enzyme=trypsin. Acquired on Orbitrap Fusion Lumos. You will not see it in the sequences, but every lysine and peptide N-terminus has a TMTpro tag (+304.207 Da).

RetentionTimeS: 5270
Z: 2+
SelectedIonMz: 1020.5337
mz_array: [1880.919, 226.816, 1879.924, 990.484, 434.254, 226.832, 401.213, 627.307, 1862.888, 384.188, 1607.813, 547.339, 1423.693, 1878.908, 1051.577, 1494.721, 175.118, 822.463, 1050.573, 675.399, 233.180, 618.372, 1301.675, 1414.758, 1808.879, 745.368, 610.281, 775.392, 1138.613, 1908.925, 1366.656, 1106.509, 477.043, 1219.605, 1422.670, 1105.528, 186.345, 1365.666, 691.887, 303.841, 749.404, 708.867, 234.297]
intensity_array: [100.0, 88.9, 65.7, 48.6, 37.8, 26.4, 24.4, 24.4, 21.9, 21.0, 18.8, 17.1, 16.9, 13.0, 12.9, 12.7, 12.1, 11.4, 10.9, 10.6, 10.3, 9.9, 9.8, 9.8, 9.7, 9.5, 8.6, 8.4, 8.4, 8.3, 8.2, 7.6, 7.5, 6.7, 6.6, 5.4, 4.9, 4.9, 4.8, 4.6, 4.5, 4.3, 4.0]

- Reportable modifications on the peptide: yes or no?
  No, none.

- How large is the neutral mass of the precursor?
  2039.053 Da [(m/z − 1.00728) × 2].

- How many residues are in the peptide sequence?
  15 residues long.

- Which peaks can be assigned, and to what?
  {"175.118": "y1", "401.213": "y3", "627.307": "y5", "990.484": "y8", "1365.666": "y11", "1422.670": "y12", "434.254": "b1", "547.339": "b2", "618.372": "b3", "675.399": "b4", "822.463": "b5", "1050.573": "b7", "384.188": "y3-NH3", "610.281": "y5-NH3", "1051.577": "b7 iso1"}

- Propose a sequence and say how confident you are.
  ELAGFLDSYIPEPER
Conf.: 0.99